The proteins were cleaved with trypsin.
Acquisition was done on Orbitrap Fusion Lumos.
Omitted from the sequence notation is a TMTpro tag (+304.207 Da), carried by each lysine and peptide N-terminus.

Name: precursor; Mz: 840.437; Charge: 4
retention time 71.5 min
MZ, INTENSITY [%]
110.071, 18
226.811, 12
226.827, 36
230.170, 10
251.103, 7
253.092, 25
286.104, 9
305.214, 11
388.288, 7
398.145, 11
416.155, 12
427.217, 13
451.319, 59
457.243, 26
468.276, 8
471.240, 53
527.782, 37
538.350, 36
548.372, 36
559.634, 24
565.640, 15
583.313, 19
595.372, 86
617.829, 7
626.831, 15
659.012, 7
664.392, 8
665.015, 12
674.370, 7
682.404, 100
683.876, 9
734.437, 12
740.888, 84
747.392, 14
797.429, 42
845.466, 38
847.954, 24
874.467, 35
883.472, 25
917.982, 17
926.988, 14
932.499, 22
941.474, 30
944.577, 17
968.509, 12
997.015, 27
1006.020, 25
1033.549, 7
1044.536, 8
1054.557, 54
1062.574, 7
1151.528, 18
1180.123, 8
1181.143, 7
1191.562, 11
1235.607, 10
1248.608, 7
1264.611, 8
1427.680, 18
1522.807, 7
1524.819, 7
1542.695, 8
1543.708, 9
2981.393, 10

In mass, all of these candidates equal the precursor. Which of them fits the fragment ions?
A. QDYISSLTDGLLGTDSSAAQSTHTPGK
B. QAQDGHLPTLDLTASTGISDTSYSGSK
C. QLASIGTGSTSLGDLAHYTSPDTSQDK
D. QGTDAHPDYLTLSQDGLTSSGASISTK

B
Matched b and y fragment ions: 3 for A, 20 for B, 2 for C and 1 for D.

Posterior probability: 0.99
Fragment assignments: 451.319 [y1]; 538.350 [y2]; 595.372 [y3]; 682.404 [y4]; 845.466 [y5]; 932.499 [y6]; 1033.549 [y7]; 1235.607 [y9]; 747.392 [b4]; 941.474 [b6]; 471.240 [b6^2+]; 1054.557 [b7]; 527.782 [b7^2+]; 626.831 [b9^2+]; 740.888 [b11^2+]; 797.429 [b12^2+]; 847.954 [b13^2+]; 883.472 [b14^2+]; 926.988 [b15^2+]; 1006.020 [b17^2+]; 664.392 [y4-18]; 617.829 [b9-18^2+]; 674.370 [b10-18^2+]; 874.467 [b14-18^2+]; 917.982 [b15-18^2+]; 968.509 [b16-18^2+]; 997.015 [b17-18^2+]; 251.103 [internal SY]; 427.217 [internal PTLD]; 110.071 [imm H]; 305.214 [tag ion]